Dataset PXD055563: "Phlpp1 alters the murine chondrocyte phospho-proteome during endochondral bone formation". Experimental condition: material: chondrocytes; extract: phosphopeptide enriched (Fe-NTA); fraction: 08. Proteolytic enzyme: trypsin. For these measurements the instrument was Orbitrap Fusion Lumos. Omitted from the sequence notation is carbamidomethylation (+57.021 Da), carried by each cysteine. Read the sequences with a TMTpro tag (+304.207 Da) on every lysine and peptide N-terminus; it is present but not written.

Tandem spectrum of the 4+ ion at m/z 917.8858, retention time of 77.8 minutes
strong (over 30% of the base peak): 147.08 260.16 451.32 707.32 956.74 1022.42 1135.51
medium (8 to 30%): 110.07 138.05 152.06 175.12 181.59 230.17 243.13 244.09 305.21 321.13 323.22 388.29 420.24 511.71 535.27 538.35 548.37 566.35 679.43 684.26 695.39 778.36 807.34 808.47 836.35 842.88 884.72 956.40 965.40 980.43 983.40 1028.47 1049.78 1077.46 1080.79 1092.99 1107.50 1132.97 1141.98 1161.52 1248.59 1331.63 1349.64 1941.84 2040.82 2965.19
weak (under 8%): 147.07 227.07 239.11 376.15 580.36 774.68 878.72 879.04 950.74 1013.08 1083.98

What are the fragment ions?
110.07 [imm. H], 147.08 [y1], 239.11 [int. TH], 243.13 [y2-NH3], 244.09 [int. QD], 260.16 [y2], 305.21 [intact tag], 420.24 [b1], 535.27 [b2], 707.32 [b4], 778.36 [b12-H3PO4 2+], 807.34 [b18 3+], 836.35 [b5], 842.88 [b13-H3PO4 2+], 879.04 [b20 3+], 956.40 [b14 2+], 965.40 [b6], 1013.08 [b24 3+], 1022.42 [b7], 1028.47 [b16-H3PO4 2+], 1077.46 [b16 2+], 1092.99 [b17-H3PO4 2+], 1107.50 [a8], 1132.97 [b17-H2O 2+], 1135.51 [b8], 1141.98 [b17 2+], 1161.52 [b18-H3PO4 2+], 1248.59 [b9], 1331.63 [b10-H2O], 1349.64 [b10], 2040.82 [b15]

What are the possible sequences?
DDGDEEGLLTHS[Phospho]EEELEHSQDTDAEDGALQ (0.95)

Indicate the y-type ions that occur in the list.
y1 and y2.